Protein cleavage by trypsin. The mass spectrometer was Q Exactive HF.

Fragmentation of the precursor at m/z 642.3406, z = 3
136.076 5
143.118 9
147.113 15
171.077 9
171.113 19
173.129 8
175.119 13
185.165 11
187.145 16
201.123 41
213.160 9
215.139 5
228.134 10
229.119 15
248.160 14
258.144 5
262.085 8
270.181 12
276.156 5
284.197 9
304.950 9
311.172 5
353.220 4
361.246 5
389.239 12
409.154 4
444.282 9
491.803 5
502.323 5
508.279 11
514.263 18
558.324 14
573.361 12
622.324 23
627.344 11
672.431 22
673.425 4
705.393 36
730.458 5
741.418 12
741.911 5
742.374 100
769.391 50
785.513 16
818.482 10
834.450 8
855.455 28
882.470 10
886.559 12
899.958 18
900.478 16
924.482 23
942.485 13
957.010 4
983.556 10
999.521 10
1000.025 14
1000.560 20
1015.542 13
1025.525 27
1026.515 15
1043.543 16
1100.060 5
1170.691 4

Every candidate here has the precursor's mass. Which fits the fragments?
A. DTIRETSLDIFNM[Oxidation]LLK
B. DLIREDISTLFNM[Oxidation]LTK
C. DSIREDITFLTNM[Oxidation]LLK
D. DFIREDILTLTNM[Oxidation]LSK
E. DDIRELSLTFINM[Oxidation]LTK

Best fit: B
Matched b and y ions per candidate: 2 for A, 13 for B, 2 for C, 1 for D and 9 for E.

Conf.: 99%
Peak identities: 147.113 = y1; 248.160 = y2; 361.246 = y3; 508.279 = y4; 622.324 = y5; 769.391 = y6; 882.470 = y7; 229.119 = b2; 627.344 = b5; 742.374 = b6; 855.455 = b7; 942.485 = b8; 1043.543 = b9; 444.282 = y4-CH4SO; 558.324 = y5-CH4SO; 705.393 = y6-CH4SO; 818.482 = y7-CH4SO; 924.482 = b8-H2O; 1025.525 = b9-H2O; 1026.515 = b9-NH3; 201.123 = a2; 1015.542 = a9; 187.145 = int. TL-CO; 215.139 = int. TL; 262.085 = int. NM[Oxidation]; 409.154 = int. FNM[Oxidation]; 514.263 = int. IRED
Probable second peptide in the scan: LGLNTLVALLEK, 2+, precursor 642.40. Ions: 171.113 = b2; 276.156 = y2; 284.197 = b3; 389.239 = y3; 502.323 = y4; 573.361 = y5; 672.431 = y6; 785.513 = y7; 886.559 = y8